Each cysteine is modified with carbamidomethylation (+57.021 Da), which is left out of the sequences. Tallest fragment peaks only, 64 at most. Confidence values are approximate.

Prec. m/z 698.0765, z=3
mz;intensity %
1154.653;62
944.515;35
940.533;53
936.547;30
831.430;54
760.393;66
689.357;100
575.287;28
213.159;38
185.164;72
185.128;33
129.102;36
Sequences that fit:
1. VLAGELGGKLPIIAAGGITEGR (90%)
Modified residues: none
Formula: C93H162N26O28
Calculated monoisotopic mass: 2091.2052 Da
Mass error: +1.2 ppm
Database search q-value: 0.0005
Identified fragments:
y_7: 689.36
a_2: 185.16
y_8: 760.39
y_12: 1154.65
y_9: 831.43
y_20++: 940.53
b_2: 213.16
y_10: 944.52
int. LA: 185.13

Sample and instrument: Conditions of this sample: material: biological traces on historical clothing; extract: SDS-PAGE single band, trypsin digest. The protein sample was treated with trypsin for digestion. Spectra were acquired on Orbitrap Astral.